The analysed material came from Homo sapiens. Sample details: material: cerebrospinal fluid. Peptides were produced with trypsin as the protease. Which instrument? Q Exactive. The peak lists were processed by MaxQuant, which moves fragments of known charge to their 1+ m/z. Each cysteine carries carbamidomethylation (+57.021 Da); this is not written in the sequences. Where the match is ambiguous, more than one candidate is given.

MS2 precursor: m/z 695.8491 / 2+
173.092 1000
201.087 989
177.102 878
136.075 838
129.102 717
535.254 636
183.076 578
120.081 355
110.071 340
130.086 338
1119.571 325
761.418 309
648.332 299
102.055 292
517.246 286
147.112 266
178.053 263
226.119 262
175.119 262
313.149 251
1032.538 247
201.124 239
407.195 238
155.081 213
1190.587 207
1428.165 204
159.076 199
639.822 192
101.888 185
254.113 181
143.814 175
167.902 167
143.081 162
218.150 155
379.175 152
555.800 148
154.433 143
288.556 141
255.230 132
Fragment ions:
* 147.112 = y1
* 407.195 = y3
* 535.254 = y4
* 648.332 = y5
* 761.418 = y6
* 1032.538 = y9
* 1119.571 = y10
* 201.087 = b2
* 129.102 = y1-H2O
* 130.086 = y1-NH3
* 517.246 = y4-H2O
* 183.076 = b2-H2O
* 254.113 = b3-H2O
* 102.055 = a1
* 173.092 = a2
* 143.081 = internal-AA
* 159.076 = internal-AS
Candidate: EAASN(+0.98)GVLIQMEK (prob. 95%)
PTMs: deamidation on N5; Formula: C58H99N15O22S; Theoretical neutral mass: 1389.6810 Da; Mass error: +1.9 ppm; Explained intensity: 54%; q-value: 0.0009; From protein: Cerebellin-1 (CBLN1, P23435); Protein positions: 151-163; Neutral mass: 1389.684 Da